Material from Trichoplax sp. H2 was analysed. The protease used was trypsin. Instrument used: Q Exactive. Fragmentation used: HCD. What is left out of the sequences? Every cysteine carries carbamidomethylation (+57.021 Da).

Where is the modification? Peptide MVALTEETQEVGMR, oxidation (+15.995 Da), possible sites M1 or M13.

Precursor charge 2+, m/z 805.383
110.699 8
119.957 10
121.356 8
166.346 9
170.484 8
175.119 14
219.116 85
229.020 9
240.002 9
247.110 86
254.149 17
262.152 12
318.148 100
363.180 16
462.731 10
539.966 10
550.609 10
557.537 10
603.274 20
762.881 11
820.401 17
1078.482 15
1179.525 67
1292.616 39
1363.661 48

The peptide is M[Oxidation]VALTEETQEVGMR; the site is M1. The fragment evidence, b2 at 247.110, b3 at 318.148 and y10 at 1179.525, agrees with M1 but not with M13.

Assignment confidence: 99%
Peak annotations:
m/z 175.119: y1
m/z 219.116: a2
m/z 247.110: b2
m/z 254.149: b3-CH4SO
m/z 318.148: b3
m/z 363.180: y3
m/z 820.401: y7
m/z 1078.482: y9
m/z 1179.525: y10
m/z 1292.616: y11
m/z 1363.661: y12